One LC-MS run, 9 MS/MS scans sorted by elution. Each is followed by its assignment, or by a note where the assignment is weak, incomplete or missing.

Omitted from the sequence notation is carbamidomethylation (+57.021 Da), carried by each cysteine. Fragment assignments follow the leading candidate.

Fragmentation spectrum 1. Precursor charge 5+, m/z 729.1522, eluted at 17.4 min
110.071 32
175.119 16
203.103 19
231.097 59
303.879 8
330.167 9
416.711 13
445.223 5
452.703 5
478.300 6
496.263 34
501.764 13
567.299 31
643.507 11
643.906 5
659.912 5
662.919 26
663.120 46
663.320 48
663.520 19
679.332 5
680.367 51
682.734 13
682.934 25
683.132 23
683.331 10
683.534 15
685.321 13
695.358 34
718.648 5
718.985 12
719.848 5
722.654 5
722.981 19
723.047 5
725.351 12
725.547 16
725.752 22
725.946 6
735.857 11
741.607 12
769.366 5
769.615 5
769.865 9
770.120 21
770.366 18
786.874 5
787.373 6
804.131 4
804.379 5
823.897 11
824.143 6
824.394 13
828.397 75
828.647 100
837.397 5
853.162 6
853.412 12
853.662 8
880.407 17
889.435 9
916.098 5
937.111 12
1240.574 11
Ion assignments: y1 +R = 175.119 | y4 +PSH = 496.263 | y5 +A = 567.299 | y6 +Q = 695.358 | y7++ +H = 416.711 | y8 +G = 889.435 | y8++ = 445.223 | y9++ +L = 501.764 | y15++ = 823.897 | y28^5 = 662.919 | y29^5 +V = 682.734 | b2 +TE = 231.097 | b3 +V = 330.167 | b6-H2O = 683.331 | a2 = 203.103 | p-NH3^5 = 725.351 | imm(H) = 110.071 | y28^5 isotope = 663.120 | y28^5 2nd isotope = 663.320 | y28^5 3rd isotope = 663.520 | y29^5 isotope = 682.934 | y29^5 2nd isotope = 683.132 | p-NH3^5 isotope = 725.547 | p-NH3^5 2nd isotope = 725.752 | p-NH3^5 3rd isotope = 725.946 | y15++ isotope = 824.394
Top candidate: TEVPHHHHHRVPREEDEEVSAELGHQAPSHR selected as M+2
Probability: 0.90
Runners-up: n/a
Chemical formula: C153H231N55O50
Protein match: Sarcoplasmic reticulum histidine-rich calcium-binding protein (HRC, P23327)
Protein positions: 412-442
Organism: Homo sapiens
Observed mass: 3640.725 Da (M+2 peak)

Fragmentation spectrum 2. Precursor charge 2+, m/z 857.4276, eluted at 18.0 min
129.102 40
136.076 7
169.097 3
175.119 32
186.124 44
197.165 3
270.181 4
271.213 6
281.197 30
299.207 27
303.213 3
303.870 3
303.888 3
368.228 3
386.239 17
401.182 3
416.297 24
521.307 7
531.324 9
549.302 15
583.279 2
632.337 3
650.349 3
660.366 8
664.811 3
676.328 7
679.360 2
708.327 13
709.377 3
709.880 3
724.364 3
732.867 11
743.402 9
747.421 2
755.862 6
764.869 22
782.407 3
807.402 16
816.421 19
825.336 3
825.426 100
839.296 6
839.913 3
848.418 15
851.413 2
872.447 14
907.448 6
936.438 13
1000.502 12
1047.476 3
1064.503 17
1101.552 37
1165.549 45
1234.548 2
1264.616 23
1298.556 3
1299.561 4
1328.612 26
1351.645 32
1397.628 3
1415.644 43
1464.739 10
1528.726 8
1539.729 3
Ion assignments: y1 +R = 175.119 | y2 +K = 303.213 | y3 +L = 416.297 | y4 +D = 531.324 | y5 +E = 660.366 | y6 +M(+15.99) = 807.402 | y7 +Q(+0.98) = 936.438 | y8 +Q = 1064.503 | y9 +T = 1165.549 | y9++ = 583.279 | y10 +Y = 1328.612 | y10++ = 664.811 | y11 +S = 1415.644 | y11++ = 708.327 | y12 +L = 1528.726 | y12++ = 764.869 | b2 +GK = 186.124 | b3 +L = 299.207 | b4 +S = 386.239 | b5 +Y = 549.302 | b6 +T = 650.349 | b8 +QQ(+0.98) = 907.448 | b11 +M(+15.99)ED = 1298.556 | b13 +LK = 1539.729 | y6-CH4SO = 743.402 | y7-CH4SO = 872.447 | y8-CH4SO = 1000.502 | y8-NH3 = 1047.476 | y9-CH4SO = 1101.552 | y10-CH4SO = 1264.616 | y11-CH4SO = 1351.645 | y11-H2O = 1397.628 | y11-CH4SO++ = 676.328 | y12-CH4SO = 1464.739 | y12-CH4SO++ = 732.867 | y12-H2O++ = 755.862 | b2-NH3 = 169.097 | b3-H2O = 281.197 | b4-H2O = 368.228 | b6-H2O = 632.337 | b11-CH4SO = 1234.548 | a3 = 271.213 | a5 = 521.307 | p-CH4SO++ = 825.426 | p-H2O++ = 848.418 | imm(Y) = 136.076 | b11 isotope = 1299.561
Top candidate: GKLSYTQQ(+0.98)M(+15.99)EDLKR
Probability: 0.98
Runners-up: n/a
Chemical formula: C72H120N20O26S
Protein match: Myosin-6 (MYH6, P13533)
Protein positions: 1306-1319
Organism: Homo sapiens
Observed mass: 1712.841 Da

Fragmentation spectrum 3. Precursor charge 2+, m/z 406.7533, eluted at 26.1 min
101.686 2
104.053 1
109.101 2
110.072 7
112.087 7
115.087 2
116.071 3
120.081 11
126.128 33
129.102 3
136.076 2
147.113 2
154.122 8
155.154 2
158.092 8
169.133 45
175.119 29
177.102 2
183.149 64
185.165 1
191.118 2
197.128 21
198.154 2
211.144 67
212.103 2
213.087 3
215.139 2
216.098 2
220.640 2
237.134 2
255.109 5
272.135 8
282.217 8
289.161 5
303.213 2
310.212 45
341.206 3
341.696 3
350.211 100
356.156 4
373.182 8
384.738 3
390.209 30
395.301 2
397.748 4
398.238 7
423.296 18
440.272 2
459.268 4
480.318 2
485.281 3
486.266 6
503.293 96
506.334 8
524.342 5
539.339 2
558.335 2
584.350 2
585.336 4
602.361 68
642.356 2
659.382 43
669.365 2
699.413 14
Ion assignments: -
Top candidate: not identified
Observed mass: 811.492 Da

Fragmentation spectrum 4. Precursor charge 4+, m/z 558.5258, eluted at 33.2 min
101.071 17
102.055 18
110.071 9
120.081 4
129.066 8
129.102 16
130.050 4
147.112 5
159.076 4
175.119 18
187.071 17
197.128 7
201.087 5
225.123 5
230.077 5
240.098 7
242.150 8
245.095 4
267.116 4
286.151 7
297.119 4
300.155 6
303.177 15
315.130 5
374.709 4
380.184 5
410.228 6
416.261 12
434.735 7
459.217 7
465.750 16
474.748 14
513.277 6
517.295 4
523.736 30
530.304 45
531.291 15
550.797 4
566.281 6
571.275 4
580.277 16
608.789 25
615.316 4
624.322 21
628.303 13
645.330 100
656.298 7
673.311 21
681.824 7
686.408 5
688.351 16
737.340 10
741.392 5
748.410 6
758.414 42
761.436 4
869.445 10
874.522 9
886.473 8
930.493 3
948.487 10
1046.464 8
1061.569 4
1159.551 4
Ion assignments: y1 +R = 175.119 | y2 +Q = 303.177 | y3 +L = 416.261 | y4 +N = 530.304 | y5 +D = 645.330 | y6 +I = 758.414 | y7 +Q = 886.473 | b2++ +KK = 129.102 | b8++ = 459.217 | b9 +E = 1046.464 | b9++ = 523.736 | b10 +L = 1159.551 | b10++ = 580.277 | b11++ +G = 608.789 | b12++ +E = 673.311 | b13++ +Q = 737.340 | y2-NH3 = 286.151 | y4-NH3 = 513.277 | y5-NH3 = 628.303 | y6-NH3 = 741.392 | y7-NH3 = 869.445 | y7-H2O++ = 434.735 | b7-H3PO4 = 748.410 | b7-H3PO4++ = 374.709 | b8-H3PO4++ = 410.228 | b9-H3PO4 = 948.487 | b9-H3PO4++ = 474.748 | b10-H3PO4 = 1061.569 | b10-H3PO4++ = 531.291 | b10-H2O++ = 571.275 | b12-H3PO4++ = 624.322 | b13-H3PO4++ = 688.351 | int. AD-CO = 159.076 | int. AD = 187.071 | int. AE = 201.087 | int. DN = 230.077 | int. QI = 242.150 | int. GEQ-H2O = 297.119 | int. VAE = 300.155 | int. GEQ = 315.130 | imm(Q) = 101.071 | imm(E) = 102.055 | imm(H) = 110.071
Top candidate: KKHADS(+79.97)VAELGEQIDNLQR
Probability: 0.85
Runners-up: n/a
Chemical formula: C90H152N29O35P
Observed mass: 2230.074 Da

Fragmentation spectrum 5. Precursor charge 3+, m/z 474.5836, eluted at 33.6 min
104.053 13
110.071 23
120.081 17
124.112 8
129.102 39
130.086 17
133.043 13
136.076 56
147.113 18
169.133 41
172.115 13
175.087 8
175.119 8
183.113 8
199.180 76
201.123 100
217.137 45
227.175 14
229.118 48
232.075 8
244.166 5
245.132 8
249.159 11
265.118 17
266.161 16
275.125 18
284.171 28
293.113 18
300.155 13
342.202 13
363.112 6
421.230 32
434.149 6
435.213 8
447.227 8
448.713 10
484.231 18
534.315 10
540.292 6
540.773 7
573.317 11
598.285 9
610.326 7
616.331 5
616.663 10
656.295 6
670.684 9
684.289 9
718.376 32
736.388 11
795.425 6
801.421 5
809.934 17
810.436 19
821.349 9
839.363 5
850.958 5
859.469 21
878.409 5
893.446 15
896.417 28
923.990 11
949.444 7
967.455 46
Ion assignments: y1 +K = 147.113 | y2 +H = 284.171 | y3 +H = 421.230 | y4 +I = 534.315 | y5 +W(+15.99) = 736.388 | y6 +C = 896.417 | y6++ = 448.713 | y7 +A = 967.455 | y7++ = 484.231 | y8++ +I = 540.773 | y9++ +D = 598.285 | b2 +LL = 227.175 | b3 +D = 342.202 | y1-H2O = 129.102 | y1-NH3 = 130.086 | y2-H2O = 266.161 | a2 = 199.180 | int. DIA = 300.155 | int. ACW(+15.99) = 434.149 | imm(H) = 110.071 | imm(C(cam)) = 133.043
Top candidate: LLDIACW(+15.99)IHHK
Probability: 0.90
Runners-up: n/a
Chemical formula: C65H100N18O16S
Protein match: Cathepsin D (CTSD, P07339)
Protein positions: 112-122
Organism: Homo sapiens
Observed mass: 1420.729 Da

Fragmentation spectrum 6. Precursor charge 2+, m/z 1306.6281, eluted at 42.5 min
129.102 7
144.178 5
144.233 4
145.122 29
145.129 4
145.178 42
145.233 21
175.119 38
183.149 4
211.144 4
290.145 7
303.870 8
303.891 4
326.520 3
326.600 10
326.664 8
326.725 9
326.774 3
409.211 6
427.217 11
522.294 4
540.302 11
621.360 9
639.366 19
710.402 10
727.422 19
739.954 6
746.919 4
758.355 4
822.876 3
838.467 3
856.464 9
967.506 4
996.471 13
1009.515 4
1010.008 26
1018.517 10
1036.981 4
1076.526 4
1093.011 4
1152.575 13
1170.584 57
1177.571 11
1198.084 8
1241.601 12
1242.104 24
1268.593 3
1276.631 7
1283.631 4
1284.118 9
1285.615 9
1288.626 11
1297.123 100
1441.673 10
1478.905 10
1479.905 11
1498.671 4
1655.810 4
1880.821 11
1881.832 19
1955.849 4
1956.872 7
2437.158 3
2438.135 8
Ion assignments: y1 +R = 175.119 | y2 +D = 290.145 | y6 = 727.422 | y7 +E = 856.464 | y10 +ANE = 1170.584 | y11 +D = 1285.615 | y13++ +TE = 758.355 | y14++ +E = 822.876 | y19++ = 1093.011 | y21++ +PI = 1198.084 | y22++ +S = 1241.601 | b4 = 427.217 | b5 +I = 540.302 | b6 +V = 639.366 | b7 +A = 710.402 | b8 +Q = 838.467 | b9 +E = 967.506 | b13 = 1441.673 | b18 = 1955.849 | b22 = 2437.158 | y10-H2O = 1152.575 | y11-NH3 = 1268.593 | y13-NH3 = 1498.671 | b4-H2O = 409.211 | b5-H2O = 522.294 | b6-H2O = 621.360 | p-H2O++ = 1297.123 | int. PI-CO = 183.149 | int. PI = 211.144 | y22++ isotope = 1242.104
Top candidate: ESPIIVAQEETEDANEEAPLRDR selected as M+1
Probability: 0.99
Runners-up: n/a
Chemical formula: C108H175N31O44
Protein match: Isoform 2 of Sarcalumenin (SRL, Q86TD4-1)
Protein positions: 472-494
Organism: Homo sapiens
Observed mass: 2611.242 Da (M+1 peak)

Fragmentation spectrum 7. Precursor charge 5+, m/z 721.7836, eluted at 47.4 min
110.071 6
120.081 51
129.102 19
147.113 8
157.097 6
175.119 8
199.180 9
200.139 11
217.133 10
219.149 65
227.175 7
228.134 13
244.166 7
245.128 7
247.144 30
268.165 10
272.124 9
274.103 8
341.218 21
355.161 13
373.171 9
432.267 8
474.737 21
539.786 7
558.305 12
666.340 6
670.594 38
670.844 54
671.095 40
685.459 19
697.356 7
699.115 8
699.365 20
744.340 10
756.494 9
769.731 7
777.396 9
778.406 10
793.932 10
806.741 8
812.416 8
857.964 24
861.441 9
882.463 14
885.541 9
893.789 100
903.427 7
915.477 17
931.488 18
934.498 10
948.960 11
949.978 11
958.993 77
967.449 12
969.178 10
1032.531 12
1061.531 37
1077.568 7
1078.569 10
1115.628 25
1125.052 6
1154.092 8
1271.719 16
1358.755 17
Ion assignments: y1 +R = 175.119 | y3 +TR = 432.267 | y8++ = 474.737 | y12++ = 744.340 | y16++ = 948.960 | y18++ +PK = 1061.531 | y20++ +GK = 1154.092 | y20+++ = 769.731 | y21+++ +Q = 812.416 | y22+++ +F = 861.441 | y23+++ +P = 893.789 | y24+++ +I = 931.488 | y25+++ +L = 969.178 | b2 +VG = 157.097 | b3 +D = 272.124 | b4 +T = 373.171 | b7 +VNL = 699.365 | b4-H2O = 355.161 | a2 = 129.102 | int. GDT = 274.103 | int. NLL = 341.218 | int. PFQGK = 558.305 | imm(H) = 110.071 | imm(F) = 120.081
Top candidate: VGDTVNLLIPFQGKPKPQAIWTHDGCALDTRR selected as M+1
Probability: 0.90
Runners-up: n/a
Chemical formula: C160H255N47O46S
Protein match: Myosin-binding protein H-like (MYBPHL, A2RUH7)
Protein positions: 67-98
Organism: Homo sapiens
Observed mass: 3603.882 Da (M+1 peak)

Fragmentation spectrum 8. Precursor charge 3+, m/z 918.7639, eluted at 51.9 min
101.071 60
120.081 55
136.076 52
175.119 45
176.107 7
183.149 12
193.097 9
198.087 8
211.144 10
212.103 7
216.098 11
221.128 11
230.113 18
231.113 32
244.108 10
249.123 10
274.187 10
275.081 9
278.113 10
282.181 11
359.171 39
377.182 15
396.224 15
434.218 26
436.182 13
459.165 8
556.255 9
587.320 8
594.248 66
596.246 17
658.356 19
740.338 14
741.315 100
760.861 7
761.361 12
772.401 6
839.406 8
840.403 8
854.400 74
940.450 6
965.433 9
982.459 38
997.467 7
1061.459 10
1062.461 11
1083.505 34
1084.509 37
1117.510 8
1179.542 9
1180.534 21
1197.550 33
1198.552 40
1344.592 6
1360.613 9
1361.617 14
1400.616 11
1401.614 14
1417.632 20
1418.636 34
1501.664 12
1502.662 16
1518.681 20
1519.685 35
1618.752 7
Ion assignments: y1 +R = 175.119 | y2 +V = 274.187 | y3 +C = 434.218 | y4 +C = 594.248 | y5 +F = 741.315 | y6 +L = 854.400 | y7 +Q = 982.459 | y8 +T = 1083.505 | y9 +N = 1197.550 | y10 +Y = 1360.613 | y11 +G = 1417.632 | y12 +T = 1518.681 | b2 +FT = 249.123 | b3 +Q = 377.182 | b5 +PL = 587.320 | b6 +A = 658.356 | y7-NH3 = 965.433 | y9-H2O = 1179.542 | y9-NH3 = 1180.534 | y11-NH3 = 1400.616 | y12-NH3 = 1501.664 | b2-H2O = 231.113 | b3-H2O = 359.171 | a2 = 221.128 | int. PL-CO = 183.149 | int. NT-H2O = 198.087 | int. PL = 211.144 | int. TQ-H2O = 212.103 | int. NT = 216.098 | int. TQ = 230.113 | int. YN = 278.113 | int. PLA = 282.181 | int. TGYN = 436.182 | imm(Q) = 101.071 | imm(F) = 120.081 | imm(Y) = 136.076 | y8 isotope = 1084.509 | y9 isotope = 1198.552 | y10 isotope = 1361.617 | y11-NH3 isotope = 1401.614 | y11 isotope = 1418.636 | y12-NH3 isotope = 1502.662 | y12 isotope = 1519.685
Top candidate: FTQPLADCTTVTGYNTQLFCCVR selected as M+2
Probability: 0.90
Runners-up: n/a
Chemical formula: C118H182N32O38S3
Protein match: Myosin-binding protein H-like (MYBPHL, A2RUH7)
Protein positions: 263-285
Organism: Homo sapiens
Observed mass: 2753.270 Da (M+2 peak)

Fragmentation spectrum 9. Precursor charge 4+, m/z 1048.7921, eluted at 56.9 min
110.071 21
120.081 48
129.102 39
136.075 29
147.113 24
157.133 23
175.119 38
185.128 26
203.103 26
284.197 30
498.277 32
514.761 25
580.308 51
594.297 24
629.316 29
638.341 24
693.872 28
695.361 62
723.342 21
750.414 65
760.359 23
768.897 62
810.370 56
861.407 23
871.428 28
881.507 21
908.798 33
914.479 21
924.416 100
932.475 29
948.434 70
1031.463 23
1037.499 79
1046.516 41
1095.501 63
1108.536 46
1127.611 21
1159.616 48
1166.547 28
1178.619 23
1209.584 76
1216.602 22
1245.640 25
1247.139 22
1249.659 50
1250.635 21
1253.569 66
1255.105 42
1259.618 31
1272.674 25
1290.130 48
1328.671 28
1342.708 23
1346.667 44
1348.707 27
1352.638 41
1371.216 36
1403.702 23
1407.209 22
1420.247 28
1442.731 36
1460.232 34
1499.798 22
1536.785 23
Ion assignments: y1 +R = 175.119 | y4 +SVH = 498.277 | y5 +M = 629.316 | y6 +M = 760.359 | y7 +T = 861.407 | y8 +S = 948.434 | y9 +F = 1095.501 | y10 +A = 1166.547 | y11 +S = 1253.569 | y12 +V = 1352.638 | y24++ = 1290.130 | y25++ +L = 1346.667 | y27++ +NL = 1460.232 | b8 = 932.475 | b9 +N = 1046.516 | b10 +L = 1159.616 | b10++ = 580.308 | b11 +I = 1272.674 | b12++ +N = 693.872 | b13 +L = 1499.798 | b13++ = 750.414 | b26++ = 1420.247 | b8-H2O = 914.479 | b9-H2O++ = 514.761 | int. LA-CO = 157.133 | int. LA = 185.128 | int. TT = 203.103 | imm(H) = 110.071 | imm(F) = 120.081
Top candidate: ERFSPLTTNLINLLAENGRLSNTQGVVSAFSTMMSVHR selected as M+1
Probability: 0.85
Runners-up: n/a
Chemical formula: C180H296N54O57S2
Protein match: ATP synthase peripheral stalk subunit OSCP, mitochondrial (ATP5PO, P48047)
Protein positions: 99-136
Organism: Homo sapiens
Observed mass: 4191.139 Da (M+1 peak)

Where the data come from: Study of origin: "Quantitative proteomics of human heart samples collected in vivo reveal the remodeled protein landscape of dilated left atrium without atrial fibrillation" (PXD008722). organism=Homo sapiens. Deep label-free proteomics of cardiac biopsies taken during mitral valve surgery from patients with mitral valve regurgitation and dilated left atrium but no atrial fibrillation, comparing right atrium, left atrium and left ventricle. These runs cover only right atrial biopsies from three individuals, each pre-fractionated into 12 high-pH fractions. Sample conditions: material: right atrium biopsy; clinical group: mitral valve regurgitation; fraction: 6. Peptides were generated by digestion with trypsin. Fragmentation: HCD; instrument: Q Exactive.